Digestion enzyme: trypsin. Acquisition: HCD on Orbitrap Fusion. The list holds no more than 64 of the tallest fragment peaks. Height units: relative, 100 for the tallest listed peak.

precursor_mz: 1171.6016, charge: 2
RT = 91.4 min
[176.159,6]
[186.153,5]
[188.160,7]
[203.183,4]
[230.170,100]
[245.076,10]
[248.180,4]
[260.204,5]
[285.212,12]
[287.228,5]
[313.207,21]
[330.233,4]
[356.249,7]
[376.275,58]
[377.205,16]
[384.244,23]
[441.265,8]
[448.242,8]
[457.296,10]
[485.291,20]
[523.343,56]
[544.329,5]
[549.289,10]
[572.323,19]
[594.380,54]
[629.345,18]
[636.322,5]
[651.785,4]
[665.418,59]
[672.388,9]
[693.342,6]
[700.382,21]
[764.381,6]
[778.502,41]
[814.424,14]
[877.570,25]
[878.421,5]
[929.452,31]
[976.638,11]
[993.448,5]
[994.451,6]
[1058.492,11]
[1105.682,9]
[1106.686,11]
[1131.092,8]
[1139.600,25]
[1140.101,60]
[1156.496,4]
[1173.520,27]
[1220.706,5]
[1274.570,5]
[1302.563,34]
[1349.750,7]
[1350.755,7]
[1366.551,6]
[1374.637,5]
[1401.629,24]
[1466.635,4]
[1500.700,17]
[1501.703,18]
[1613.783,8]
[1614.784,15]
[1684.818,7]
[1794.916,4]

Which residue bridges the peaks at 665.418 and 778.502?
The difference is 113.084, which corresponds to leucine or isoleucine (L/I), residue mass 113.084.

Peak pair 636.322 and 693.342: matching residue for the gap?
It works out to 57.020, which fits glycine (G) (residue mass 57.021).

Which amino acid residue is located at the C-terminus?
Lysine, i.e. K.

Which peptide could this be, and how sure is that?
#1 (tmt)-M(ox)ATSGANDEDEVVIAAFK(tmt)	99%

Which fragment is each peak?
| m/z | ion |
|---|---|
| 230.170 | cleaved tag |
| 376.275 | y1 |
| 377.205 | b1 |
| 384.244 | b2-CH4SO |
| 448.242 | b2 |
| 485.291 | b3-CH4SO |
| 523.343 | y2 |
| 549.289 | b3 |
| 572.323 | b4-CH4SO |
| 594.380 | y3 |
| 629.345 | b5-CH4SO |
| 636.322 | b4 |
| 665.418 | y4 |
| 693.342 | b5 |
| 700.382 | b6-CH4SO |
| 764.381 | b6 |
| 778.502 | y5 |
| 814.424 | b7-CH4SO |
| 877.570 | y6 |
| 878.421 | b7 |
| 929.452 | b8-CH4SO |
| 976.638 | y7 |
| 993.448 | b8 |
| 994.451 | b8 iso1 |
| 1058.492 | b9-CH4SO |
| 1105.682 | y8 |
| 1106.686 | y8 iso1 |
| 1139.600 | prec-CH4SO(2+) |
| 1140.101 | prec-CH4SO(2+) iso1 |
| 1173.520 | b10-CH4SO |
| 1220.706 | y9 |
| 1302.563 | b11-CH4SO |
| 1349.750 | y10 |
| 1350.755 | y10 iso1 |
| 1366.551 | b11 |
| 1401.629 | b12-CH4SO |
| 1500.700 | b13-CH4SO |
| 1501.703 | b13-CH4SO iso1 |
| 1613.783 | b14-CH4SO |
| 1614.784 | b14-CH4SO iso1 |
| 1684.818 | b15-CH4SO |

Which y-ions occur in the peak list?
y1, y2, y3, y4, y5, y6, y7, y8, y9 and y10.